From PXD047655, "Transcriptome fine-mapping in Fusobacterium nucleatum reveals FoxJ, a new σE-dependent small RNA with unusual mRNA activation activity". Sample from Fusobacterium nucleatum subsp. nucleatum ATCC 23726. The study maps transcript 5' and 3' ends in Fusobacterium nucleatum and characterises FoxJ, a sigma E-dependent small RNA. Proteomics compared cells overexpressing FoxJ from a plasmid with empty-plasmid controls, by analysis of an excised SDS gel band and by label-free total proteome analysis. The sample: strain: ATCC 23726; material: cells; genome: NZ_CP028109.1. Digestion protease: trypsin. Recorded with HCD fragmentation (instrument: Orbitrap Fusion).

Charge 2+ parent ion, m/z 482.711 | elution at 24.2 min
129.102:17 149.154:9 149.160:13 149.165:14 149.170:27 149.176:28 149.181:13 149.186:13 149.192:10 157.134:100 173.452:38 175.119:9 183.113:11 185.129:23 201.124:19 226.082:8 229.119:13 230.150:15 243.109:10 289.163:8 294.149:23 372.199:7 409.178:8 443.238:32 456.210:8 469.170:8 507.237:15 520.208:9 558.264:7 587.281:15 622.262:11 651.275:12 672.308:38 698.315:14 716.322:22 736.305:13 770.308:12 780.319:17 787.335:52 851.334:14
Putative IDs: {"IDNDAM[Oxidation]NR": "90%"}
Molecular formula: C36H61N13O16S; Bond coverage: 6 of 7; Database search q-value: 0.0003; Taxon: Fusobacterium nucleatum
Assigned peaks:
129.102 17 none
149.154 9 none
149.160 13 none
149.165 14 none
149.170 27 none
149.176 28 none
149.181 13 none
149.186 13 none
149.192 10 none
157.134 100 none
173.452 38 none
175.119 9 y1
183.113 11 none
185.129 23 none
201.124 19 a2
226.082 8 none
229.119 13 b2
230.150 15 none
243.109 10 none
289.163 8 y2
294.149 23 none
372.199 7 y3-CH4SO
409.178 8 none
443.238 32 y4-CH4SO
456.210 8 none
469.170 8 none
507.237 15 y4
520.208 9 none
558.264 7 y5-CH4SO
587.281 15 none
622.262 11 y5
651.275 12 none
672.308 38 y6-CH4SO
698.315 14 none
716.322 22 none
736.305 13 y6
770.308 12 none
780.319 17 none
787.335 52 y7-CH4SO
851.334 14 y7